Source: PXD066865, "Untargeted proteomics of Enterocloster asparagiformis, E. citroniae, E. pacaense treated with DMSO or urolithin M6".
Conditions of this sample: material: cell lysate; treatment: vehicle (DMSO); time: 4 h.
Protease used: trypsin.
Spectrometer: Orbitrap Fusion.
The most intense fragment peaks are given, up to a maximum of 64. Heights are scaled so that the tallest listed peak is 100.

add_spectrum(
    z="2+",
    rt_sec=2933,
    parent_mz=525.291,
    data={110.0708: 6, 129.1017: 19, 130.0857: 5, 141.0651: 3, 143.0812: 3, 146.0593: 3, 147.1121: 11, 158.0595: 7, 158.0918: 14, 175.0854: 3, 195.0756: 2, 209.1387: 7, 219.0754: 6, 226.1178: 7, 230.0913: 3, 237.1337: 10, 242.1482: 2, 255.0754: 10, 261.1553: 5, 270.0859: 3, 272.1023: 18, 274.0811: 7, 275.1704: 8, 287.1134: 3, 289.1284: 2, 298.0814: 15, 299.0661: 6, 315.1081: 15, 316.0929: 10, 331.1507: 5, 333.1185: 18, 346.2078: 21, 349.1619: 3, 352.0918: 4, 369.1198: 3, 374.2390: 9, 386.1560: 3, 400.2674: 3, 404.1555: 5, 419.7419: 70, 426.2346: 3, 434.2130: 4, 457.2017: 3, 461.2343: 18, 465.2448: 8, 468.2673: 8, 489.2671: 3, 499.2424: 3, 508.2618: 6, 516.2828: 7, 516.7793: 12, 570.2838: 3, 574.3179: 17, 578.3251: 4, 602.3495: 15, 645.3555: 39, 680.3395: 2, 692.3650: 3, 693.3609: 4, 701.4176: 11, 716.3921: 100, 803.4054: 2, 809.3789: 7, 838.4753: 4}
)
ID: NPHVIDLNK
Confidence in the match: very strong, 99%
Modified residues: none
Formula: C46H76N14O14
Calculated mass: 1048.5665 Da
Share of listed intensity explained: 31%
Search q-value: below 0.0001
Neutral mass: 1048.567 Da
Order taken from the database: none
Matched peaks:
- imm. H, 110.0708
- y1-H2O, 129.1017
- y1-NH3, 130.0857
- y1, 147.1121
- b2-NH3, 195.0756
- y2, 261.1553
- b3-H2O, 331.1507
- b3, 349.1619
- y3, 374.2390
- y7++, 419.7419
- int(HVID), 465.2448
- y8++, 468.2673
- y4, 489.2671
- prec-H2O++, 516.2828
- prec-NH3++, 516.7793
- y5, 602.3495
- y6, 701.4176
- y7, 838.4753